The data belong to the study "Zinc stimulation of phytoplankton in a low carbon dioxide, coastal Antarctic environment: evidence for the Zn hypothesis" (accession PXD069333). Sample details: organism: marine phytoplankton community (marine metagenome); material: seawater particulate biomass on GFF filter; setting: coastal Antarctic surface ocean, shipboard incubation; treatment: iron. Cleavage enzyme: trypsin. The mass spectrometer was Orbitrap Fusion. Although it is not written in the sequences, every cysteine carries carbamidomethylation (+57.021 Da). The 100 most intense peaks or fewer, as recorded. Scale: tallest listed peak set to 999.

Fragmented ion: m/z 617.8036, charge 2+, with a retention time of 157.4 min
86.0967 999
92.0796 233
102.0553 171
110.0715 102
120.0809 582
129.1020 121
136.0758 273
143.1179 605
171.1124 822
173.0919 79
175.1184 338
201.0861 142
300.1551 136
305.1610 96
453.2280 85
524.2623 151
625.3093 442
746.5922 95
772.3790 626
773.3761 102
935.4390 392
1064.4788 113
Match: VAEYFTAMFR, probability 0.99
Elemental formula: C58H83N13O15S; Explained intensity: 77%; Backbone bonds with an ion: 7 of 9; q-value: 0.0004; Stretches of unproven order: V1-A2, M8-F9
Peak labels:
E immonium: 102.06
F immonium: 120.08
Y immonium: 136.08
a2: 143.12
b2: 171.11
int TA: 173.09
y1: 175.12
int AE: 201.09
b3: 300.16
y2-NH3: 305.16
y3: 453.23
y4: 524.26
y5: 625.31
y6: 772.38
y6 iso1: 773.38
y7: 935.44
y8: 1064.48